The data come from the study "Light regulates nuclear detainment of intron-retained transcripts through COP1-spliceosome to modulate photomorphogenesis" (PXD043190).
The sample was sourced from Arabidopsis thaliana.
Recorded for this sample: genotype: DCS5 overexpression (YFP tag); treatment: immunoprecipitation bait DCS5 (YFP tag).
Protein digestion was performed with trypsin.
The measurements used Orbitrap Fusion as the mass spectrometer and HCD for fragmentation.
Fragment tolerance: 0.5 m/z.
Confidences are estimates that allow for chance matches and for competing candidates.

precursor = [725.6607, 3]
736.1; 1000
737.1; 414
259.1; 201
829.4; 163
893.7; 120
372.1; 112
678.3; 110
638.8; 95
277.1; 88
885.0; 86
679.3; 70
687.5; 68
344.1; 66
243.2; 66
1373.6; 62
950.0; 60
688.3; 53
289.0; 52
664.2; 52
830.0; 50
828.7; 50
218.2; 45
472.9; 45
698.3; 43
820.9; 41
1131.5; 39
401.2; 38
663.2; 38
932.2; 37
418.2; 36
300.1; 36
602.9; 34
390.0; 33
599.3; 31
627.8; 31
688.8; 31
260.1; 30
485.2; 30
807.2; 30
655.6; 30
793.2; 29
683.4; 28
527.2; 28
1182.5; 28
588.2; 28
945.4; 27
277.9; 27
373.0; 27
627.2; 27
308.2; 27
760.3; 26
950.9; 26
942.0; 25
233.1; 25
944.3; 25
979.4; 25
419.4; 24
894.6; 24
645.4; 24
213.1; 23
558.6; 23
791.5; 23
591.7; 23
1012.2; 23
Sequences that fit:
1) EM[Oxidation]LEGEPPFANHEPYEAAK - 99%
Precursor error: -1.1 ppm; Intensity explained: 52%; Cleavages seen: 9 of 18; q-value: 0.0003; Residues the ladder does not order: E1-M2, G5-E6, F9-E13, P14-Y15, E16-A17, A18-K19
Peak identities:
736.1; 1000 = y13^2
737.1; 414 = unknown
259.1; 201 = b2-H2O
829.4; 163 = y15^2
893.7; 120 = y16^2
372.1; 112 = b3-H2O
678.3; 110 = y6
638.8; 95 = y11^2
277.1; 88 = b2
885.0; 86 = unknown
679.3; 70 = unknown
687.5; 68 = y12^2
344.1; 66 = unknown
243.2; 66 = unknown
1373.6; 62 = y12
950.0; 60 = y17^2
688.3; 53 = unknown
289.0; 52 = unknown
664.2; 52 = unknown
830.0; 50 = unknown
828.7; 50 = unknown
218.2; 45 = y2
472.9; 45 = unknown
698.3; 43 = unknown
820.9; 41 = unknown
1131.5; 39 = unknown
401.2; 38 = y4-NH3
663.2; 38 = unknown
932.2; 37 = unknown
418.2; 36 = y4
300.1; 36 = unknown
602.9; 34 = unknown
390.0; 33 = unknown
599.3; 31 = unknown
627.8; 31 = unknown
688.8; 31 = unknown
260.1; 30 = unknown
485.2; 30 = unknown
807.2; 30 = unknown
655.6; 30 = unknown
793.2; 29 = unknown
683.4; 28 = unknown
527.2; 28 = unknown
1182.5; 28 = unknown
588.2; 28 = unknown
945.4; 27 = unknown
277.9; 27 = unknown
373.0; 27 = b3-H2O isotope
627.2; 27 = unknown
308.2; 27 = unknown
760.3; 26 = unknown
950.9; 26 = unknown
942.0; 25 = unknown
233.1; 25 = unknown
944.3; 25 = unknown
979.4; 25 = b17^2
419.4; 24 = unknown
894.6; 24 = unknown
645.4; 24 = unknown
213.1; 23 = unknown
558.6; 23 = unknown
791.5; 23 = unknown
591.7; 23 = unknown
1012.2; 23 = unknown